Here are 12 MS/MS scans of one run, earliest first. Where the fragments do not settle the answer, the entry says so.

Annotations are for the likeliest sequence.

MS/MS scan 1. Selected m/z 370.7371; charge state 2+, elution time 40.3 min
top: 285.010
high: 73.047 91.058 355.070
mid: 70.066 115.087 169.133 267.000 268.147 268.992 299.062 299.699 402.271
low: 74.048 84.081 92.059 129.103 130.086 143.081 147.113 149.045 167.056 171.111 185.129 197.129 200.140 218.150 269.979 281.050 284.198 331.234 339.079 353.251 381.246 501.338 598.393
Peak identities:
147.113	y1 +K
218.150	y2 +A
331.234	y3 +L
402.271	y4 +A
501.338	y5 +V
598.393	y6 +P
299.699	y6++
143.081	b2 +AA
129.103	y1-H2O
130.086	y1-NH3
200.140	y2-H2O
115.087	a2
70.066	imm(P)
84.081	imm(K-NH3)
Putative peptide: AAPVALAK
Assignment confidence: 90%

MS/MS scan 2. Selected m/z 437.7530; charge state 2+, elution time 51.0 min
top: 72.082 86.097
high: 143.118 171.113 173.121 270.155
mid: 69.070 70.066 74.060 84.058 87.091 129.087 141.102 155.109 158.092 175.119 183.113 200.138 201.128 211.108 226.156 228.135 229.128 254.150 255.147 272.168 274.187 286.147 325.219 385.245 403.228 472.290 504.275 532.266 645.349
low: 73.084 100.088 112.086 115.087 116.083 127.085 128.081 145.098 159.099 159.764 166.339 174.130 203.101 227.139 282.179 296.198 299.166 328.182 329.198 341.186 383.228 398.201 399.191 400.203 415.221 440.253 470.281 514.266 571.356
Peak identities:
175.119	y1 +R
403.228	y3 +DL
504.275	y4 +T
171.113	b2 +LG
158.092	y1-NH3
143.118	a2
74.060	imm(T)
86.097	imm(L/I)
112.086	imm(R-NH3)
Putative peptide: LGISTDLR
Assignment confidence: 95%

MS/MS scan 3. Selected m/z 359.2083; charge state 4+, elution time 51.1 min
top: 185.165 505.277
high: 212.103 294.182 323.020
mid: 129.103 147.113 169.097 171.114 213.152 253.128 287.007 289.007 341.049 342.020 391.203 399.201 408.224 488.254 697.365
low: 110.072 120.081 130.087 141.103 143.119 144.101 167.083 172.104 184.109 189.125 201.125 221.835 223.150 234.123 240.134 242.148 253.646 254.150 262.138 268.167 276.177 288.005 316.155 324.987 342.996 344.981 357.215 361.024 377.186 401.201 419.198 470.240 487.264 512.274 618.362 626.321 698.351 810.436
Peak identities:
147.113	y1 +K
262.138	y2 +D
399.201	y3 +H
512.274	y4 +L
626.321	y5 +N
697.365	y6 +A
810.436	y7 +I
357.215	b3 +VEK
129.103	y1-H2O
130.087	y1-NH3
254.150	b5-H2O++
201.125	a2
110.072	imm(H)
Putative peptide: VEKPAVIANLHDK
Assignment confidence: 90%

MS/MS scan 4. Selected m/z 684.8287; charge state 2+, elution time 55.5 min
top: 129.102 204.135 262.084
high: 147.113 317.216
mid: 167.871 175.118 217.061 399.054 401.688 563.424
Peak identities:
147.113	y1 +K
204.135	y2 +G
317.216	y3 +I
262.084	b2 +M[Oxidation]N
129.102	y1-H2O
Putative peptide: M[Oxidation]NTSEVM[Oxidation]NIIGK
Assignment confidence: 90%

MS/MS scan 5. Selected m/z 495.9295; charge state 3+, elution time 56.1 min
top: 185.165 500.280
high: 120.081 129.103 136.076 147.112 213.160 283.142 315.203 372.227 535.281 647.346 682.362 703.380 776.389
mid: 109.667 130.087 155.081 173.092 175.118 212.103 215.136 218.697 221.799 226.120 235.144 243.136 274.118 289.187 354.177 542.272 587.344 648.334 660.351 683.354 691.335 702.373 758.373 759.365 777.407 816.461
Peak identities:
147.112	y1 +K
315.203	y3 +PA
372.227	y4 +G
535.281	y5 +Y
682.362	y6 +F
691.335	b6
129.103	y1-H2O
130.087	y1-NH3
235.144	a2
226.120	int GPA
120.081	imm(F)
136.076	imm(Y)
Putative peptide: VYKENGIFYGPAK
Assignment confidence: 99%
Further peaks fit a co-eluting peptide: VIEFPNAAK, 2+, precursor 494.78. Ions: b2 213.160, y3 289.187, y5 500.280, y6 647.346, y7 776.389

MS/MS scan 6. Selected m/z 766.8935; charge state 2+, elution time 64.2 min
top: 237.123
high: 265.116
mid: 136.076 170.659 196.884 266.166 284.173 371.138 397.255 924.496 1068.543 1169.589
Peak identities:
284.173	y2 +HK
397.255	y3 +L
924.496	y8
1068.543	y10 +GS
1169.589	y11 +T
265.116	b2 +TY
237.123	a2
136.076	imm(Y)
Putative peptide: TYVTGSPMAEVLHK
Assignment confidence: 90%

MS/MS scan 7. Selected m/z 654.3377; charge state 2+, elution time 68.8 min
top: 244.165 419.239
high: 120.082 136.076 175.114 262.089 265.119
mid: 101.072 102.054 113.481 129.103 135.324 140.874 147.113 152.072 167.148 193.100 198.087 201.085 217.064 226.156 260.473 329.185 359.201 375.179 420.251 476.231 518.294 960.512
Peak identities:
147.113	y1 +K
244.165	y2 +P
262.089	b2 +M[Oxidation]N
129.103	y1-H2O
226.156	y2-H2O
198.087	b2-CH4SO
120.082	imm(F)
Putative peptide: M[Oxidation]NLTLNFVDPK
Assignment confidence: 90%

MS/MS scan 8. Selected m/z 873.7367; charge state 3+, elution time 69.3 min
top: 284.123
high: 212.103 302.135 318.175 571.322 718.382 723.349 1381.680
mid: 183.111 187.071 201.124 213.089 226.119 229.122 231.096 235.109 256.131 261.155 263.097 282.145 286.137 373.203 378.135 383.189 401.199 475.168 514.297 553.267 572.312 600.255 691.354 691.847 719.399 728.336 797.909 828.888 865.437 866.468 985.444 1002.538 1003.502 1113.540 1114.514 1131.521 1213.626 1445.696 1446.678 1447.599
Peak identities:
261.155	y2 +NK
318.175	y3 +G
514.297	y5 +PV
571.322	y6 +G
718.382	y7 +F
1445.696	y13
723.349	y13++
828.888	y15++ +PN
302.135	b3 +ATE
401.199	b4 +V
1113.540	y10-NH3
691.354	y13-CH4SO++
284.123	b3-H2O
383.189	b4-H2O
187.071	int AD
212.103	int NP
231.096	int TE
286.137	int VAD
Putative peptide: ATEVADFDNPNPAM[Oxidation]QHFFGPVGNK
Assignment confidence: 90%

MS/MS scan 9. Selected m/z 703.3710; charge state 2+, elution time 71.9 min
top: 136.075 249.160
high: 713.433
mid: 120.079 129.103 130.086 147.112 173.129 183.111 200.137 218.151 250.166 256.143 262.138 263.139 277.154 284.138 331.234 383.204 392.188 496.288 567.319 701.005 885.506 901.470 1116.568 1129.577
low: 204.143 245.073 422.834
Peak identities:
147.112	y1 +K
218.151	y2 +A
331.234	y3 +L
713.433	y6 +PWV
885.506	y8 +TA
1129.577	y10 +DE
277.154	b2 +YI
392.188	b3 +D
129.103	y1-H2O
130.086	y1-NH3
200.137	y2-H2O
249.160	a2
256.143	int PW-CO
284.138	int PW
383.204	int PWV
496.288	int PWVL
136.075	imm(Y)
Putative peptide: YIDETAPWVLAK
Assignment confidence: 99%

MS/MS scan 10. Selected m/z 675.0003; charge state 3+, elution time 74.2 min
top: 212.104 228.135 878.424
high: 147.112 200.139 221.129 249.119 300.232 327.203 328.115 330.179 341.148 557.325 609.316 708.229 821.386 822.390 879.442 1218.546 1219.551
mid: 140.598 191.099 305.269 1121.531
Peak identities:
147.112	y1 +K
609.316	y5
878.424	y8 +GPD
1121.531	y10 +NE
1218.546	y11 +P
228.135	b2 +VQ
327.203	b3 +V
200.139	a2
328.115	int PDD
341.148	int PNE
1219.551	y11 iso1
Putative peptide: VQVVTFMPNEGPDDLYAK
Assignment confidence: 90%

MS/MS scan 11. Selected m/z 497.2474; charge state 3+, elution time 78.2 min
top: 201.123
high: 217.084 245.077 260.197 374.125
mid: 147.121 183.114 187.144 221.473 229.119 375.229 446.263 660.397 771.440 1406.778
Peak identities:
260.197	y2 +LK
375.229	y3 +D
446.263	y4 +A
660.397	y6 +TL
229.119	b2 +DI
201.123	a2
217.084	int DE-CO
245.077	int DE
Putative peptide: DIDEEVETLADLK
Assignment confidence: 90%

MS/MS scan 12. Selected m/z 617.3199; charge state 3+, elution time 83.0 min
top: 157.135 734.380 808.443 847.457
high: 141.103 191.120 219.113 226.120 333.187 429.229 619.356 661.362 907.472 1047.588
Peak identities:
333.187	y3 +TGR
661.362	y6 +NTI
808.443	y7 +F
219.113	b2 +AF
191.120	a2
226.120	int PAG
Putative peptide: AFEEAGIPAGVFNTITGR
Assignment confidence: 60%

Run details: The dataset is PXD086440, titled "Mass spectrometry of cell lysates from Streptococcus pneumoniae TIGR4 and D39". Organisms in this study: Streptococcus pneumoniae TIGR4 and Streptococcus pneumoniae D39. Enzyme used for proteolysis: trypsin. Mass spectrometer used: Q Exactive HF.